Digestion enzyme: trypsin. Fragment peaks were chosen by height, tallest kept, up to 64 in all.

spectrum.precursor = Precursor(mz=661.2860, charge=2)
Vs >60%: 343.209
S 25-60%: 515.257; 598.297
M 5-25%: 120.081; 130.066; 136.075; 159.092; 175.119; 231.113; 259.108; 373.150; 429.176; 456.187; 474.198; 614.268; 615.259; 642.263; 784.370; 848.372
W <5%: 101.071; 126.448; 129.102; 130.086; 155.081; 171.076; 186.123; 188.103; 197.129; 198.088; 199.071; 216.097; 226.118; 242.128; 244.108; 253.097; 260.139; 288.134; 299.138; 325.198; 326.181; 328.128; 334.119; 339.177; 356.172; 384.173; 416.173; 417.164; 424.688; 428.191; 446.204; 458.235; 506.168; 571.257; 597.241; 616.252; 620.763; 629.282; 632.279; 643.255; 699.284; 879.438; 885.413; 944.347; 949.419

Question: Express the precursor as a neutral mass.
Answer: 1320.557 Da; that is (m/z − 1.00728) times 2.

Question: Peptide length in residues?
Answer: A total of 11 residues.

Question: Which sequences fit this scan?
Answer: [Gln->pyro-Glu]-QFNTWM[Oxidation]GDPAR
Reliability: high, 99%
Competing matches: none

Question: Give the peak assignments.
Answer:
- y1, 175.119
- y3, 343.209
- y4, 458.235
- y5, 515.257
- y7, 848.372
- y7++, 424.688
- y8, 949.419
- b2, 259.108
- b3, 373.150
- b4, 474.198
- y3-H2O, 325.198
- y3-NH3, 326.181
- y6-CH4SO, 598.297
- y7-CH4SO, 784.370
- y7-NH3++, 416.173
- b4-H2O, 456.187
- b5-H2O, 642.263
- b5-NH3, 643.255
- a2, 231.113
- a4, 446.204
- precursor-CH4SO++, 629.282
- internal NT-CO, 188.103
- internal NT-H2O, 198.088
- internal NT, 216.097
- internal TW-CO, 260.139
- internal TW, 288.134
- internal WM[Oxidation], 334.119
- internal WM[Oxidation]GD, 506.168
- imm Q, 101.071
- imm F, 120.081
- imm W, 159.092